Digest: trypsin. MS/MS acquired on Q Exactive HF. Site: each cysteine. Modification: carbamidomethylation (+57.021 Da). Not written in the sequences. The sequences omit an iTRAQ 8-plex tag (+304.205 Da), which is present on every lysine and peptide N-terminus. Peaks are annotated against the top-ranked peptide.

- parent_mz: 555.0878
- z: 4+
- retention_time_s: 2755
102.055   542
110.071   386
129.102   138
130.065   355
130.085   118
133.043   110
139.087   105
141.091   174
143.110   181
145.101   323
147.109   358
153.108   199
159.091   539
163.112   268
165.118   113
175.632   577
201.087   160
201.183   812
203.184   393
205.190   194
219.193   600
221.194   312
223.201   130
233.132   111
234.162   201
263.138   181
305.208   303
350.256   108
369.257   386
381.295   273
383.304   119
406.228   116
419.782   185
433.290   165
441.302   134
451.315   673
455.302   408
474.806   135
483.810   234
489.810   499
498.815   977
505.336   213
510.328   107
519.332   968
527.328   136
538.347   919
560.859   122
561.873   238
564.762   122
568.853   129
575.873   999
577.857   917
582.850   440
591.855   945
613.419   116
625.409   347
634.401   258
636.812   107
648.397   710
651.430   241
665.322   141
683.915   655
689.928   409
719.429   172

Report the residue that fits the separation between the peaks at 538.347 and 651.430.
The distance between the peaks is 113.083, which fits the residue mass of leucine or isoleucine (L/I), 113.084.

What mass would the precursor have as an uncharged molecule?
Mass (neutral) 2216.322 Da, computed as (m/z − 1.00728) × 4.

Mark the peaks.
immonium E at 102.055 | immonium W at 159.091 | whole tag at 305.208 | b_1^2 at 369.257 | b_2^2 at 419.782 | y_1 at 451.315 | b_3^2 at 455.302 | b_4-H2O^2 at 489.810 | b_4^2 at 498.815 | y_2 at 538.347 | b_5-H2O^2 at 582.850 | b_5^2 at 591.855 | y_3-NH3 at 634.401 | b_6^2 at 648.397 | y_3 at 651.430 | b_7^2 at 683.915 | b_8^2 at 719.429

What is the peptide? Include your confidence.
KTASWLAAELSK [near certain]

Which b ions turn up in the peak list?
b1, b2, b3, b4, b5, b6, b7 and b8.

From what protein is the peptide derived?
RNA helicase (DDX19B, A0A452DSJ1), residues 344 to 355; number of other genes with the same peptide: 1.